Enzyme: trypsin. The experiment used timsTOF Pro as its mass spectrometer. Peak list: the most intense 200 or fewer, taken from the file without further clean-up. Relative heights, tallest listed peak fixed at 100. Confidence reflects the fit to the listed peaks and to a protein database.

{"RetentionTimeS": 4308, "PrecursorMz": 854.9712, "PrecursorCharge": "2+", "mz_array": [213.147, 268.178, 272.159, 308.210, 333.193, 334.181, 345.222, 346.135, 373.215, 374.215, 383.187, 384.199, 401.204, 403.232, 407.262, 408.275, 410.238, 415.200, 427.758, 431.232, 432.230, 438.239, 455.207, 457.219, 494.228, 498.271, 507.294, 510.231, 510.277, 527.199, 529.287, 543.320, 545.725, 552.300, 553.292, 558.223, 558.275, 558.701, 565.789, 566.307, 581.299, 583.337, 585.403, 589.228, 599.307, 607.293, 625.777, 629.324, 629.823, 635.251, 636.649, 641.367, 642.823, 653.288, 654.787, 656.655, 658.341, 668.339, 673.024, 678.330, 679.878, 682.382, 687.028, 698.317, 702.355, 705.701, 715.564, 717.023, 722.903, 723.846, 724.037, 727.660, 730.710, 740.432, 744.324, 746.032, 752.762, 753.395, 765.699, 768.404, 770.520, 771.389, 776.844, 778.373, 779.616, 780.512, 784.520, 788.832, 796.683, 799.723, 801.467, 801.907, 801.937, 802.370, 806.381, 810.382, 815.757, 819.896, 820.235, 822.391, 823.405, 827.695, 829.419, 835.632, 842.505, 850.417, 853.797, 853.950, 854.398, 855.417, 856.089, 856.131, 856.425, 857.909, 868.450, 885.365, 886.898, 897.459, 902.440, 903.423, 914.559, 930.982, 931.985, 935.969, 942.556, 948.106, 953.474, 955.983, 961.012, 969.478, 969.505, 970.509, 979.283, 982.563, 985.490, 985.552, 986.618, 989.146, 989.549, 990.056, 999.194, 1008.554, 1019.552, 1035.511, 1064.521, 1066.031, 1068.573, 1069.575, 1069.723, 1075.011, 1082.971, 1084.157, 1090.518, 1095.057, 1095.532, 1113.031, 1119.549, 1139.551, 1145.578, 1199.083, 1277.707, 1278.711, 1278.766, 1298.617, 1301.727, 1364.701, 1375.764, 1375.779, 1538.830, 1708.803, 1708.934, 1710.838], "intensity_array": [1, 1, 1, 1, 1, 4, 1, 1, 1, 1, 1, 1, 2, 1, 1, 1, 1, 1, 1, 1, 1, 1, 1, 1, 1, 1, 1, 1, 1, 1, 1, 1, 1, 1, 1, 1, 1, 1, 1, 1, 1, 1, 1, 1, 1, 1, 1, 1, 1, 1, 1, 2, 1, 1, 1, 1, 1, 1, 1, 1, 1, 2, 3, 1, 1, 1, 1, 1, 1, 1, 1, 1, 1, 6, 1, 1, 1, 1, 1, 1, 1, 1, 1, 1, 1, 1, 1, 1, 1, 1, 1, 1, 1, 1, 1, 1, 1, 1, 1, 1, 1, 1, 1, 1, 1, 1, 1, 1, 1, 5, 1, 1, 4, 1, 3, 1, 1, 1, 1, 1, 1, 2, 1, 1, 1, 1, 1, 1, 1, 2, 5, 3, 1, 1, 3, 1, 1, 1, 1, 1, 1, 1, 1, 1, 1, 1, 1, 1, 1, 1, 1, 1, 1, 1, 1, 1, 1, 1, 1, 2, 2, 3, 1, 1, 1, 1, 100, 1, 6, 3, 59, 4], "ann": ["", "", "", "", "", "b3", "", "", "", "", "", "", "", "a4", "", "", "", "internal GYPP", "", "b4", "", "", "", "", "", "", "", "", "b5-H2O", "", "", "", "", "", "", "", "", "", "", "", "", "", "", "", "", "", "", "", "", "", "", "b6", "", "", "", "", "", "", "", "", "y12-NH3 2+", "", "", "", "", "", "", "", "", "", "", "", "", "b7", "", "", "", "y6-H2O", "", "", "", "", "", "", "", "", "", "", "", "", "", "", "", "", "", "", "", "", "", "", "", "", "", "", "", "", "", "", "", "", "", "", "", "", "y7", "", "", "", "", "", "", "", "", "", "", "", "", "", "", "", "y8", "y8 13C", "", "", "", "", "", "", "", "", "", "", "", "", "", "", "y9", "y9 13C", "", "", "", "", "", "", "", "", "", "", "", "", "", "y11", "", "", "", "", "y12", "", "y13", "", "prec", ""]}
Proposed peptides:
1. LGYPPLVTPFSQYVK | high
Monoisotopic mass: 1707.9236 Da | Intensity explained: 62% | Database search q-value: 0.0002 | Precursor neutral mass: 1707.928 Da | Residues whose order the peaks leave open: L1-G2, P5-L6, P9-K15